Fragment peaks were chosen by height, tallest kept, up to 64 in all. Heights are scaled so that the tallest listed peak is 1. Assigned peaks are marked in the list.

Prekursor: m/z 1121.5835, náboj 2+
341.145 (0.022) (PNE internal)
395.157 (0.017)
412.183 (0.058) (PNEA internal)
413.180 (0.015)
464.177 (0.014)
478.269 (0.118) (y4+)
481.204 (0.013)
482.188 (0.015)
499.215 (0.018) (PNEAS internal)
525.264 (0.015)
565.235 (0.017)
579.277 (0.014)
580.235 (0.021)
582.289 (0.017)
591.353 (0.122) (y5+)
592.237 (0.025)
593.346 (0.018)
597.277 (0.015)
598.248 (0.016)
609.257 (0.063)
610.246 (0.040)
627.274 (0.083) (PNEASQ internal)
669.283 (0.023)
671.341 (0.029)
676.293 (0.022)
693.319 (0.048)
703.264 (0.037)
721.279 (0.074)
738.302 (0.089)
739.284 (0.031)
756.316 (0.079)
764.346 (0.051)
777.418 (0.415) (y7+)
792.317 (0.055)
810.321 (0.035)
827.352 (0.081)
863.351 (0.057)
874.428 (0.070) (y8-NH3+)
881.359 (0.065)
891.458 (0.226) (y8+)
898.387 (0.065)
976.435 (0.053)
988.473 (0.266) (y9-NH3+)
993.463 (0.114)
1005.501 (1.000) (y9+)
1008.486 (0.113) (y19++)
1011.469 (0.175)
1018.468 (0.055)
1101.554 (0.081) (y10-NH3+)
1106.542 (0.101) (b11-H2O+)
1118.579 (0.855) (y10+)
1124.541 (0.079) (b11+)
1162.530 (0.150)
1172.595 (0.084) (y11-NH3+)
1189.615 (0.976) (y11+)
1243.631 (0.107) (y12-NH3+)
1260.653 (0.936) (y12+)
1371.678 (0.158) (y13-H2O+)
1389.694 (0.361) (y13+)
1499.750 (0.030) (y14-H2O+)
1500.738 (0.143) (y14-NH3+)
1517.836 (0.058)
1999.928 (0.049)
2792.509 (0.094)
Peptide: IIPNEASQEAALNNGEISLMK
Estimated confidence: 99%
Modified residues: none
Elemental formula: C95H160N26O34S
Calculated mass: 2241.1311 Da
Mass error: +9.5 ppm
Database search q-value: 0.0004
Protein match: ABC-type transport system, oligopeptide-family solute-binding protein (appA, Q183A6)
Residues: 233-253
Taxon: Clostridioides difficile

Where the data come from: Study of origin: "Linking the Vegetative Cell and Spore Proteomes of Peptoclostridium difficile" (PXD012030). This sample is of Clostridioides difficile 630 origin. Conditions of this sample: strain: 630; method: 15N metabolic labelling; ZIC-HILIC fractionation; nanoLC FT-ICR MS/MS. The peptides result from digestion with trypsin.